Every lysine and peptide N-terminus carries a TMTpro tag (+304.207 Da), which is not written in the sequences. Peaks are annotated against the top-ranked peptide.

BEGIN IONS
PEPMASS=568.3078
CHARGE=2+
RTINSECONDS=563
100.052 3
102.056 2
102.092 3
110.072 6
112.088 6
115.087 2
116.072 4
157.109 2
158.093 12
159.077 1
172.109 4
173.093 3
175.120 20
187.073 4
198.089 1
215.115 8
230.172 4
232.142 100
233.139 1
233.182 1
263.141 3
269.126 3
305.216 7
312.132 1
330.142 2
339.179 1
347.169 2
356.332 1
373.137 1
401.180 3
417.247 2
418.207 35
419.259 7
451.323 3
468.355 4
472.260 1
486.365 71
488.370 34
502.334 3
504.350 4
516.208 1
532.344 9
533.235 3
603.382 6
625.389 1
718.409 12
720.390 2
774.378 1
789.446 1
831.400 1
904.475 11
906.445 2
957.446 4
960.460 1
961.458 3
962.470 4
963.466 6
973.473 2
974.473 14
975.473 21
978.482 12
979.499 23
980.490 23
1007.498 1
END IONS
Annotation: y1 +R = 175.12 | y2 +G = 232.14 | y3 +D = 347.17 | y4 +A = 418.21 | y5 +D = 533.24 | y8 +GIA = 774.38 | b2 +GG = 419.26 | b3 +I = 532.34 | b4 +A = 603.38 | b5 +D = 718.41 | b6 +A = 789.45 | b7 +D = 904.48 | y1-H2O = 157.11 | y1-NH3 = 158.09 | y2-NH3 = 215.12 | y3-NH3 = 330.14 | y4-NH3 = 401.18 | y5-NH3 = 516.21 | a3 = 504.35 | AD-CO internal = 159.08 | AD internal = 187.07 | ADAD internal = 373.14 | imm R-NH3 = 112.09 | whole tag = 305.22
What it could be:
1. GGIADADGR (prob. 99%)
Molecular formula: C40[13C]7H79N13[15N]2O17
Calculated mass: 1134.5954 Da
Explained intensity: 48%
From protein: Multiple PDZ domain protein (Mpdz, Q8VBX6)
Protein's organism: Mus musculus
Precursor neutral mass: 1134.601 Da
Stretches of unproven order: none

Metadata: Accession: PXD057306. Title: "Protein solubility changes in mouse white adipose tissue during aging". Organism(s): Mus musculus. The study examines how protein solubility (the insoluble proteome) changes in mouse white adipose tissue with aging. Soluble and insoluble tissue fractions were labeled with 18-plex TMT, pooled into one mix, and analyzed as a series of basic pH reverse phase fractions. Sample conditions: run type: fraction series; material: white adipose tissue; fraction: basic pH reverse phase fraction 12. Digest: trypsin. The measurements used Q Exactive HF as the mass spectrometer and HCD for fragmentation.